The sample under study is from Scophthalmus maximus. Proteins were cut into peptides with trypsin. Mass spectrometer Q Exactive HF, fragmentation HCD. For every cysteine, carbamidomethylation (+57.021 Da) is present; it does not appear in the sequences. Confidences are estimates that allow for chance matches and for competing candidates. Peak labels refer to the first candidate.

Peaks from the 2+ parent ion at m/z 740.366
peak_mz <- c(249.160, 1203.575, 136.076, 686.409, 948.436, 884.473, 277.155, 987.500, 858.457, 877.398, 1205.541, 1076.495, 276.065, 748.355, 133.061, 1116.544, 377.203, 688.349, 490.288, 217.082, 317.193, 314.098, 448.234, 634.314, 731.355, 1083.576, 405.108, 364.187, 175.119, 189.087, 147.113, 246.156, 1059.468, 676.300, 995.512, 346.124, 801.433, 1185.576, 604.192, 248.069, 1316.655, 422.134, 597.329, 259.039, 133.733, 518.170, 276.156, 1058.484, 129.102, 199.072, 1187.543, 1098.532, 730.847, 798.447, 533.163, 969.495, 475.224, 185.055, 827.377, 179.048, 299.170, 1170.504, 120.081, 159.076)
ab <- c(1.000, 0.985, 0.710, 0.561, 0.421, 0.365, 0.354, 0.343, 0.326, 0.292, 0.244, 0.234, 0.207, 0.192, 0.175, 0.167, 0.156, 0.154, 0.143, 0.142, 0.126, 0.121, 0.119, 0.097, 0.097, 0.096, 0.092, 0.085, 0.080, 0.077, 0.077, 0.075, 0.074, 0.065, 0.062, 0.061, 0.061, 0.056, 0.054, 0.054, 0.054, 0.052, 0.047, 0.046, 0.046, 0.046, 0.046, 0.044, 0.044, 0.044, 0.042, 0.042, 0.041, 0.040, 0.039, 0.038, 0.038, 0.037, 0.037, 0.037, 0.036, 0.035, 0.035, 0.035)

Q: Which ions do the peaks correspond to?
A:
147.113  y1
276.156  y2
377.203  y3
490.288  y4
686.409  y6
801.433  y7
858.457  y8
987.500  y9
1116.544  y10
1203.575  y11
1316.655  y12
277.155  b2
364.187  b3
129.102  y1-H2O
969.495  y9-H2O
1098.532  y10-H2O
475.224  b4-H2O
249.160  a2
731.355  precursor-H2O(2+)
189.087  int. SE-CO
199.072  int. SE-H2O
217.082  int. SE
346.124  int. SEE
136.076  immonium Y

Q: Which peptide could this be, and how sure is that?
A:
1. YLSEEGDPVLTEK - secure, 99%
Further peaks fit a co-eluting peptide: DCEQAENWMAAR (2+, m/z 740.80): y1 175.119, y2 246.156, b2 276.065, y3 317.193, b3 405.108, y4 448.234, b4 533.163, y5 634.314, y6 748.355, y7 877.398, y8 948.436, y9 1076.495, y10 1205.541